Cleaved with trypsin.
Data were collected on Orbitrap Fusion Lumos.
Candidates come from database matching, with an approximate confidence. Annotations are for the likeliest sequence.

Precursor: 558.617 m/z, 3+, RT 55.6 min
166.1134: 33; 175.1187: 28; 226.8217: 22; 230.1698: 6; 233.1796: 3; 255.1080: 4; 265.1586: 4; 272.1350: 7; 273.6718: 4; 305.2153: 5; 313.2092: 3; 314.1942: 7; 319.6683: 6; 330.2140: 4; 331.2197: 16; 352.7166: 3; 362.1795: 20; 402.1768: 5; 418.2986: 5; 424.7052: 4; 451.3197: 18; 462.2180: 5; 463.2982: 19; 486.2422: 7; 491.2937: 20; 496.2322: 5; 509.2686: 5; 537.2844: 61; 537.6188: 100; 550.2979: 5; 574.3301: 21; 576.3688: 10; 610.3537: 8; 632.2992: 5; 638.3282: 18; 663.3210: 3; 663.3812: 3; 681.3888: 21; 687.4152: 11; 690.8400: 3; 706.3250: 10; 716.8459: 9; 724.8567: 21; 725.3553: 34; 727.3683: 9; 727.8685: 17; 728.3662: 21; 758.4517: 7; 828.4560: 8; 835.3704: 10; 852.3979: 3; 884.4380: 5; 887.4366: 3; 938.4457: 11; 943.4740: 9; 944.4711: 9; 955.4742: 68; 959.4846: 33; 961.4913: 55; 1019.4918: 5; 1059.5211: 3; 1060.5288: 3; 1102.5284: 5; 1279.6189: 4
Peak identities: y1+ +R at 175.1187 | y2+ +R at 331.2197 | y2++ at 166.1134 | y6++ at 362.1795 | y7+ +E at 852.3979 | y8++ +A at 462.2180 | b1+ +(tmtpro)-W at 491.2937 | b2+ +M(ox) at 638.3282 | y2-H2O+ at 313.2092 | y2-NH3+ at 314.1942 | y4-NH3+ at 486.2422 | y6-NH3+ at 706.3250 | y7-NH3+ at 835.3704 | y9-NH3+ at 1019.4918 | b2-CH4SO+ at 574.3301 | b3-CH4SO+ at 687.4152 | b4-CH4SO+ at 758.4517 | b9-CH4SO+ at 1279.6189 | a1+ at 463.2982 | p-CH4SO+++ at 537.2844 | intact tag at 305.2153 | p-CH4SO+++ 13C at 537.6188
Peptide call: (tmtpro)-WM(ox)IAEGYGDRR (99%)
Modifications: a TMTpro tag on the N-terminus and oxidation on M2; Theoretical neutral mass: 1672.8316 Da; Bond coverage: 7 of 10; Order not shown by the fragments: G6-D9